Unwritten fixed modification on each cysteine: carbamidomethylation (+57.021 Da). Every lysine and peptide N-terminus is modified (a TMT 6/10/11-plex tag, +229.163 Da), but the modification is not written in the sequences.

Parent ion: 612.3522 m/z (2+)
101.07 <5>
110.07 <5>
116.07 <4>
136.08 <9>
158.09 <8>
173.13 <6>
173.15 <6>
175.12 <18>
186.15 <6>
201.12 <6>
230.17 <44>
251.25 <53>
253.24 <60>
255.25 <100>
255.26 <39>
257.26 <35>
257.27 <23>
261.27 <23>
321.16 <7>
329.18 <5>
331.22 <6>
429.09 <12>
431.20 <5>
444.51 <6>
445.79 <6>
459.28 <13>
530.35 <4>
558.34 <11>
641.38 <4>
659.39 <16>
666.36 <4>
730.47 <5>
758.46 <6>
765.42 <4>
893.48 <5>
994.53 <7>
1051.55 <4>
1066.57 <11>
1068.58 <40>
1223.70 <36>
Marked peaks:
175.12 y1
666.36 y5
765.42 y6
893.48 y7
331.22 b1
459.28 b2
558.34 b3
659.39 b4
758.46 b5
158.09 y1-NH3
321.16 y2-NH3
641.38 b4-H2O
530.35 a3
730.47 a5
1223.70 p
101.07 imm. Q
136.08 imm. Y
230.17 intact tag
Hits:
* TQVTVQYR [firm, 99%]
Formula: C51[13C]4H91N14[15N]O16
Calculated monoisotopic mass: 1222.6873 Da
Error: +2.1 ppm
Cleavages seen: 6 of 7

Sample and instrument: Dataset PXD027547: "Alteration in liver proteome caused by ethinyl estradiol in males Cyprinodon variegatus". Species: Cyprinodon variegatus. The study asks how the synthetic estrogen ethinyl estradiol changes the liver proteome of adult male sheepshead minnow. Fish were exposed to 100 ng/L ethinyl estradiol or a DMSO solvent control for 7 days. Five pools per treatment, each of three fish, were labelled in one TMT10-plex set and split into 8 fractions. Sample conditions: run type: fraction series; material: liver; sex: male; TMT mix: 5 ethinyl estradiol 100 ng/L pools and 5 solvent control (DMSO) pools; time: 7 days exposure. Protease for the digest: trypsin. The peptides were measured on LTQ Orbitrap Elite.